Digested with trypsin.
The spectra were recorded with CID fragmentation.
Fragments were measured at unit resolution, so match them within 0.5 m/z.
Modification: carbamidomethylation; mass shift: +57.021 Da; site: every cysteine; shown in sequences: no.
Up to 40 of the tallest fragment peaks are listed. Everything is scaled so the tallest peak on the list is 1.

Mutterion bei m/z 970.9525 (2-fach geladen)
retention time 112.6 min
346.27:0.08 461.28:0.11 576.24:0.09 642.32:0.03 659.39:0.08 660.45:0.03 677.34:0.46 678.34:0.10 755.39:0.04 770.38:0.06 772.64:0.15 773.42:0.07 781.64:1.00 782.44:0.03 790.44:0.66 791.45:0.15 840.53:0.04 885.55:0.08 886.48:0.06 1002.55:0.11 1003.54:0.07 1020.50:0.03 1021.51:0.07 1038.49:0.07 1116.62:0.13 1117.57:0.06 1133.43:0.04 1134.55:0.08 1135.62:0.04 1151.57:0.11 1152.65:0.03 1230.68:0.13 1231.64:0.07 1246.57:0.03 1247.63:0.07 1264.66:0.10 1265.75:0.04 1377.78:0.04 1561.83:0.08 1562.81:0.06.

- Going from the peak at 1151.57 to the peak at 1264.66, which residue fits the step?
  The gap is 113.09, which matches leucine or isoleucine (L/I), residue mass 113.08.

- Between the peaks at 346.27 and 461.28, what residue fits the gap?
  Between the peaks lies a gap of 115.01, matching aspartate (D), for which the residue mass is 115.03.

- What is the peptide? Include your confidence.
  {"YSEPSFNNVIITDDNGR": 0.99}

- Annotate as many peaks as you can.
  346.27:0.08 [y3] 461.28:0.11 [y4] 576.24:0.09 [y5] 642.32:0.03 [n/a] 659.39:0.08 [y6-H2O] 660.45:0.03 [y6-H2O 13C] 677.34:0.46 [y6] 678.34:0.10 [y6 13C] 755.39:0.04 [n/a] 770.38:0.06 [n/a] 772.64:0.15 [y14-H2O²⁺] 773.42:0.07 [n/a] 781.64:1.00 [y14²⁺] 782.44:0.03 [n/a] 790.44:0.66 [y7] 791.45:0.15 [y7 13C] 840.53:0.04 [n/a] 885.55:0.08 [y8-H2O] 886.48:0.06 [n/a] 1002.55:0.11 [y9] 1003.54:0.07 [y9 13C] 1020.50:0.03 [b9-H2O] 1021.51:0.07 [b9-NH3] 1038.49:0.07 [b9] 1116.62:0.13 [y10] 1117.57:0.06 [y10 13C] 1133.43:0.04 [b10-H2O] 1134.55:0.08 [b10-NH3] 1135.62:0.04 [b10-NH3 13C] 1151.57:0.11 [b10] 1152.65:0.03 [b10 13C] 1230.68:0.13 [y11] 1231.64:0.07 [y11 13C] 1246.57:0.03 [b11-H2O] 1247.63:0.07 [b11-NH3] 1264.66:0.10 [b11] 1265.75:0.04 [b11 13C] 1377.78:0.04 [y12] 1561.83:0.08 [y14] 1562.81:0.06 [y14 13C].

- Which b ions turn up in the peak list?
  b9, b10 and b11.

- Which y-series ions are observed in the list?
  y3, y4, y5, y6, y7, y9, y10, y11, y12 and y14.

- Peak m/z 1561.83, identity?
  m/z 1561.83 is due to y14, that is, the last 14 residues (PSFNNVIITDDNGR), charge 1+.